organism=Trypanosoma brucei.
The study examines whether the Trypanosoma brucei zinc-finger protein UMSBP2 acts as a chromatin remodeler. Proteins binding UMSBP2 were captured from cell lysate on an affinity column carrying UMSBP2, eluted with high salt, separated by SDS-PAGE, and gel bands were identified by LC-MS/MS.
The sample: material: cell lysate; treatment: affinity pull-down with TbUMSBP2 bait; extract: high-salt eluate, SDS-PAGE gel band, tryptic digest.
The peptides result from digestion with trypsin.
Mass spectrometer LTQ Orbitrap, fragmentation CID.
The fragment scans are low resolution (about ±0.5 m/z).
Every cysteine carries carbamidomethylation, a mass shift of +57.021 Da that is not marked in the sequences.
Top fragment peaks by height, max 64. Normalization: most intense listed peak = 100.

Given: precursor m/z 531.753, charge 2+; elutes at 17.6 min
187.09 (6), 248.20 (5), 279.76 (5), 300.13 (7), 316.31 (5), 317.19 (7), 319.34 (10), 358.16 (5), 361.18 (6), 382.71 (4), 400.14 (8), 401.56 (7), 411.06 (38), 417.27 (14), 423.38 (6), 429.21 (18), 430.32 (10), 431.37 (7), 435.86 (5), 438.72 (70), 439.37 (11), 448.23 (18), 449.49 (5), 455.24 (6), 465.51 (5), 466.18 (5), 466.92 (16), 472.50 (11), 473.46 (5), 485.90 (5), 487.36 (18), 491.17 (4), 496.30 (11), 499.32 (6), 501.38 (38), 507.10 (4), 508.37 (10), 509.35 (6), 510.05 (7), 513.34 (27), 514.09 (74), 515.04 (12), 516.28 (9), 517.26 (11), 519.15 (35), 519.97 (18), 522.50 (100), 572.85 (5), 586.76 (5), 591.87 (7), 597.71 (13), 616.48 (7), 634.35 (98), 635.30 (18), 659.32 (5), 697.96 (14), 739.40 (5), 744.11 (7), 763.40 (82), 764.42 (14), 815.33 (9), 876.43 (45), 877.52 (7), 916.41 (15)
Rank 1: ADLEDAEATK 99%
Mods: none; Theoretical neutral mass: 1061.4877 Da; Explained intensity: 54%; Backbone bonds with an ion: 9 of 9; Protein: 73 kDa paraflagellar rod protein (PFRC, Q26789); Protein's organism: Trypanosoma brucei; Stretches of unproven order: none
Assignments:
187.09 6 b2
248.20 5 y2
279.76 5 ?
300.13 7 b3
316.31 5 ?
317.19 7 ?
319.34 10 y3
358.16 5 ?
361.18 6 ?
382.71 4 ?
400.14 8 ?
401.56 7 ?
411.06 38 ?
417.27 14 ?
423.38 6 ?
429.21 18 b4
430.32 10 ?
431.37 7 ?
435.86 5 ?
438.72 70 y8²⁺
439.37 11 ?
448.23 18 y4
449.49 5 ?
455.24 6 ?
465.51 5 ?
466.18 5 ?
466.92 16 ?
472.50 11 ?
473.46 5 ?
485.90 5 ?
487.36 18 y9-H2O²⁺
491.17 4 ?
496.30 11 y9²⁺
499.32 6 ?
501.38 38 ?
507.10 4 ?
508.37 10 ?
509.35 6 ?
510.05 7 ?
513.34 27 ?
514.09 74 ?
515.04 12 ?
516.28 9 ?
517.26 11 ?
519.15 35 y5
519.97 18 ?
522.50 100 precursor-H2O²⁺
572.85 5 ?
586.76 5 ?
591.87 7 ?
597.71 13 ?
616.48 7 ?
634.35 98 y6
635.30 18 y6 isotope
659.32 5 ?
697.96 14 ?
739.40 5 ?
744.11 7 ?
763.40 82 y7
764.42 14 y7 isotope
815.33 9 b8
876.43 45 y8
877.52 7 y8 isotope
916.41 15 b9